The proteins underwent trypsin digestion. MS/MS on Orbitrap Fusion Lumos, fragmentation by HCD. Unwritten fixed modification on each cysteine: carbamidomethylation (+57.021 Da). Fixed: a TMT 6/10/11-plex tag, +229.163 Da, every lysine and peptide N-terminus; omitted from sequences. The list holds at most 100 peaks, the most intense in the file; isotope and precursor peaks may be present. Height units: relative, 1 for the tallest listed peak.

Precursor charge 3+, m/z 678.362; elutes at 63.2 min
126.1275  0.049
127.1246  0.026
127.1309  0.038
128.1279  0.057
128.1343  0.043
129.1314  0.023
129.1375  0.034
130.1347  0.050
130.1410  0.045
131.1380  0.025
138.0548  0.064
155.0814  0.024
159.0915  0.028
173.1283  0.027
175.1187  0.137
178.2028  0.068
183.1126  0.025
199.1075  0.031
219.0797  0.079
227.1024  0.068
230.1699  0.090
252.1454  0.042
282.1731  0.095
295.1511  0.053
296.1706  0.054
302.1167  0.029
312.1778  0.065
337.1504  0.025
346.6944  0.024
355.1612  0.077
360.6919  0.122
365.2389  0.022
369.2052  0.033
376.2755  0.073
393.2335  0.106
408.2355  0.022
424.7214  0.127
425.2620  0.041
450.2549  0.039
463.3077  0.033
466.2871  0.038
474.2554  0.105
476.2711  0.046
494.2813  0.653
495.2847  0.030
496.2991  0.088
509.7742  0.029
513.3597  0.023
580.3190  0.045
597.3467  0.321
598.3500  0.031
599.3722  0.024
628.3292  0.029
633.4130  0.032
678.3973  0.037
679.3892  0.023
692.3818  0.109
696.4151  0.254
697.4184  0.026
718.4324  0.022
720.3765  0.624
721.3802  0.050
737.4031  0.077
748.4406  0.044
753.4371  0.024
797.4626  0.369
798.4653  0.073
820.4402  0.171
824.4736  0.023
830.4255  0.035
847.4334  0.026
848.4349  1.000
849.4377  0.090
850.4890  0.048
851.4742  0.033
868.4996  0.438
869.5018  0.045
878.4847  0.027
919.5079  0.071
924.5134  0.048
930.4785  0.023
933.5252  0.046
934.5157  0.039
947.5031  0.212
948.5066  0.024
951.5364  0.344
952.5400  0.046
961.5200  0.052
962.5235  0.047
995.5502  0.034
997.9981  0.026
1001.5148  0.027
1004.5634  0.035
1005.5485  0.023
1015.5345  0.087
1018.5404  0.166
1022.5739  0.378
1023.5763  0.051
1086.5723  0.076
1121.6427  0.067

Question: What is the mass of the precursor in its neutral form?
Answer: Applying (m/z − 1.00728) × 3 yields 2032.064 Da.

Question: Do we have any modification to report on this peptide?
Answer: Yes. On the peptide: oxidation on M8.

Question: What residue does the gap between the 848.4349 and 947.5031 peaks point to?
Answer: Delta = 99.0682; match: valine (V) (residue mass 99.0684).

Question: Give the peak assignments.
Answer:
- y1 +R, 175.1187
- y2 +H, 312.1778
- y3 +L, 425.2620
- y4 +A, 496.2991
- y5 +T, 597.3467
- y6 +V, 696.4151
- y7 +T, 797.4626
- y8 +A, 868.4996
- y9 +M[+15.9949], 1015.5345
- y10 +A, 1086.5723
- b1 +Y, 393.2335
- b2 +T, 494.2813
- b4 +PE, 720.3765
- b5 +Q, 848.4349
- b6 +V, 947.5031
- b7 +A, 1018.5404
- y2-NH3, 295.1511
- y3-NH3, 408.2355
- y5-NH3, 580.3190
- y8-H2O, 850.4890
- y8-NH3, 851.4742
- y9-CH4SO, 951.5364
- y10-CH4SO, 1022.5739
- y11-CH4SO, 1121.6427
- b2-H2O, 476.2711
- b5-H2O, 830.4255
- b6-NH3, 930.4785
- b7-NH3, 1001.5148
- a1, 365.2389
- a2, 466.2871
- a4, 692.3818
- a5, 820.4402
- a6, 919.5079
- int. TP, 199.1075
- int. AM[+15.9949], 219.0797
- int. PE, 227.1024
- int. PEQ-H2O, 337.1504
- int. PEQ, 355.1612
- intact tag, 230.1699
- reporter, 126.1275
- reporter, 127.1246
- reporter, 127.1309
- reporter, 128.1279
- reporter, 128.1343
- reporter, 129.1314
- reporter, 129.1375
- reporter, 130.1347
- reporter, 130.1410
- reporter, 131.1380
- b2 M+1, 495.2847
- y5 M+1, 598.3500
- y6 M+1, 697.4184
- b4 M+1, 721.3802
- y7 M+1, 798.4653
- b5 M+1, 849.4377
- y8 M+1, 869.5018
- b6 M+1, 948.5066
- y9-CH4SO M+1, 952.5400
- y10-CH4SO M+1, 1023.5763

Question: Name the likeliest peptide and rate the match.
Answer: YTPEQVAM[+15.9949]ATVTALHR
Posterior probability: 0.99

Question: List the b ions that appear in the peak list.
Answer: b1, b2, b4, b5, b6 and b7.

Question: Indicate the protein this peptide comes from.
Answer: Fructose-bisphosphate aldolase B (Aldob, Q91Y97), residues 244 to 259.

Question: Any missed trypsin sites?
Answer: None were missed.